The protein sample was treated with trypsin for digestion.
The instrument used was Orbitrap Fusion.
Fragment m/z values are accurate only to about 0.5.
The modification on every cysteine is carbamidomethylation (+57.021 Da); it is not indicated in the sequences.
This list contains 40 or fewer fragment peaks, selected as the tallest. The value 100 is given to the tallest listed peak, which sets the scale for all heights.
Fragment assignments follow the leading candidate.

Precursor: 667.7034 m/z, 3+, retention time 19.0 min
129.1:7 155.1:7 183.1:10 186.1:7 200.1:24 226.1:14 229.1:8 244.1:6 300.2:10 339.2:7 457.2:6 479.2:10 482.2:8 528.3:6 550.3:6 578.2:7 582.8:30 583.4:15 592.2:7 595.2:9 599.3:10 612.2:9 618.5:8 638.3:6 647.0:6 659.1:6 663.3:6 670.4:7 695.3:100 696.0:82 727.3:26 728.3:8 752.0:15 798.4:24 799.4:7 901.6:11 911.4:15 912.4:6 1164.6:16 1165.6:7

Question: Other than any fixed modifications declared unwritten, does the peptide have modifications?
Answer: No modification to report.

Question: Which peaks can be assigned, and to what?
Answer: y2 = 244.1, y4 = 457.2, y4++ = 229.1, y5 = 528.3, y6 = 599.3, y6++ = 300.2, y7 = 670.4, y8 = 727.3, y9 = 798.4, y10 = 911.4, y13 = 1164.6, y13++ = 582.8, y14++ = 618.5, y15++ = 647.0, y16++ = 695.3, y17++ = 752.0, y20++ = 901.6, b2 = 200.1, b6 = 612.2, y2-H2O = 226.1, b5-NH3 = 482.2, b6-NH3 = 595.2, y8 iso1 = 728.3, y9 iso1 = 799.4, y10 iso1 = 912.4, y13 iso1 = 1165.6

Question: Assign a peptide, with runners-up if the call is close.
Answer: AQANNLPGAPGVIAGAAAGRPK
ID confidence: near certain, 99%

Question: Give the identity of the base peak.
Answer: mz=695.3; ion=y16++; description=the last 16 residues (PGAPGVIAGAAAGRPK), charge 2+

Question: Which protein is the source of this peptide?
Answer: Hyrax (hyx, Q9VHI1, Drosophila melanogaster), residues 334 to 355.

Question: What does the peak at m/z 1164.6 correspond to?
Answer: m/z 1164.6 is identified as y13, representing the last 13 residues (PGVIAGAAAGRPK), charge 1+.

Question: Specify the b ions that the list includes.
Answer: b2 and b6.